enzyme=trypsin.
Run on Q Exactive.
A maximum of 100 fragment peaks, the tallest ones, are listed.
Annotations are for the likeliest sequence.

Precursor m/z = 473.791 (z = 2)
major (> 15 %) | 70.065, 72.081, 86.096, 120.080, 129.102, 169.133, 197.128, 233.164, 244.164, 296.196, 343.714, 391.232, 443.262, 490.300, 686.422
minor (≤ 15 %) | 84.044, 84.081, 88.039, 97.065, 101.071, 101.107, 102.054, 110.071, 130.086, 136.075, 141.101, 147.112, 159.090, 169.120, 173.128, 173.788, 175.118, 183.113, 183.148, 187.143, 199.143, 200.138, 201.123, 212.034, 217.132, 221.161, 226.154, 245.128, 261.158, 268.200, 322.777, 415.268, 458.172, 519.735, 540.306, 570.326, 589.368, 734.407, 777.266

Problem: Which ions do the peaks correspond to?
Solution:
y1: 147.112
y2: 244.164
y3: 391.232
y4: 490.300
y5: 589.368
y6: 686.422
y6 2+: 343.714
b2: 261.158
y1-H2O: 129.102
y1-NH3: 130.086
y2-H2O: 226.154
a2: 233.164
PV-CO internal: 169.133
PV internal: 197.128
VV internal: 199.143
FP-CO internal: 217.132
FP internal: 245.128
PVV internal: 296.196
FPVV internal: 443.262
Imm-P: 70.065
Imm-V: 72.081
Imm-K-NH3: 84.081
Imm-L/I: 86.096
Imm-K: 101.107
Imm-F: 120.080

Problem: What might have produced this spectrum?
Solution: LFPVVFPK, confident, 99%

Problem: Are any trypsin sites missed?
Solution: Missed cleavages: none.

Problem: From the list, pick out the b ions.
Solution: b2.